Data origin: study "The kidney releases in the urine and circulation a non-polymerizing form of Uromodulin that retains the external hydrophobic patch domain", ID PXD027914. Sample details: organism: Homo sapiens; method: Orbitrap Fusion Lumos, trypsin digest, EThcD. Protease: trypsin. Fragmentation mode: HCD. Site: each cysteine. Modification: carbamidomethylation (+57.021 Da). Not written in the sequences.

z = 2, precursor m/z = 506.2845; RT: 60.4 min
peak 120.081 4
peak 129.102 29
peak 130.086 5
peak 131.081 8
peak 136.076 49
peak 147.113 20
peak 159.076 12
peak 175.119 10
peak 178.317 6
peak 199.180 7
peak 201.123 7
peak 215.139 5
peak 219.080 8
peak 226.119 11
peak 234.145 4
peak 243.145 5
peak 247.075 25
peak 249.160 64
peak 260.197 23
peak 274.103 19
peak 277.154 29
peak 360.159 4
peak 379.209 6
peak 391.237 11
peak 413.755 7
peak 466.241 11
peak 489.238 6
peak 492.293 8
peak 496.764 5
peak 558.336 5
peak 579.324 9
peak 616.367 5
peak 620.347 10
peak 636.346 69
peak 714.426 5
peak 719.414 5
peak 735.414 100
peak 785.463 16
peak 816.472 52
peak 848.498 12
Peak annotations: 175.119 -> y1; 466.241 -> y3; 579.324 -> y4; 636.346 -> y5; 735.414 -> y6; 848.498 -> y7; 277.154 -> b2; 249.160 -> a2; 136.076 -> imm(Y)
Rank 1: YLVGLYQR
Match probability: 99%
Calculated mass: 1010.5549 Da | Error: -0.5 ppm | Matched intensity: 51% | Precursor neutral mass: 1010.554 Da | Stretches of unproven order: Y6-Q7